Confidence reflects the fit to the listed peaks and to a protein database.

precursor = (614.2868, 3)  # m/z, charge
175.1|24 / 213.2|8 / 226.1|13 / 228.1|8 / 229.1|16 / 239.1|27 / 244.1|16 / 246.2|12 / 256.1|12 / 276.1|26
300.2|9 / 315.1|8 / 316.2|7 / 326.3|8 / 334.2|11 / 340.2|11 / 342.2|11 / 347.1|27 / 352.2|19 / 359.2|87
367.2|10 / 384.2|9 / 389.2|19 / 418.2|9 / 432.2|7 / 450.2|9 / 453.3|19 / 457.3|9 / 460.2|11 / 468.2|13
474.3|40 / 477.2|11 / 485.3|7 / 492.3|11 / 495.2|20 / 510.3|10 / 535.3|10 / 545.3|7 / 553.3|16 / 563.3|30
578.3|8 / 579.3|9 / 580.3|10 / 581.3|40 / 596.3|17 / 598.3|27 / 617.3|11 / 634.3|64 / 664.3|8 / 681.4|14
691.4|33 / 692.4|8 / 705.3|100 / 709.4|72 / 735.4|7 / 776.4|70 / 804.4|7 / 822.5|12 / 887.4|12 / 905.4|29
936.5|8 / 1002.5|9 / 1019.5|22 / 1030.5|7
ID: LTHTGAQINEAAC(+57.02)DLAR (very high, 99%)
Elemental formula: C75H125N25O27S | Bond coverage: 12 of 16 | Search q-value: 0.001 | Protein: Betaine homocysteine methyltransferase 6 (BHMT6, A0A0A6YZ07) | Position in protein: 85-101 | Neutral mass: 1839.839 Da | Stretches of unproven order: L1-H3, T4-A6
Matched peaks:
ion	m/z
y1	175.1
y2-H2O	228.1
y2-NH3	229.1
y2	246.2
b3-H2O	334.2
y3-NH3	342.2
b3	352.2
y3	359.2
b4 or y8 2+	453.3
y4-NH3	457.3
y4	474.3
b5-H2O	492.3
b5 or y9 2+	510.3
a6	553.3
b6-H2O	563.3
b6	581.3
y5-NH3	617.3
y5	634.3
a7	681.4
b7-H2O	691.4
y6	705.3
b7	709.4
y7	776.4
b8-H2O	804.4
b8	822.5
y8-H2O	887.4
y8	905.4
b9	936.5
y9-NH3	1002.5
y9	1019.5

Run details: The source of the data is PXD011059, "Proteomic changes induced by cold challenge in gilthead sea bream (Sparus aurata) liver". Sample: Sparus aurata. Conditions of this sample: material: liver (pool of three fish); time: t0 (start, 18 °C); medium: experimental feed formulation; setting: recirculating aquaculture system tanks; extract: urea/thiourea/CHAPS protein extract, filter-aided tryptic digest. Digestion of the proteins employed trypsin. Spectra from Q-Tof Ultima. Fragments were measured at unit resolution, so match them within 0.5 m/z.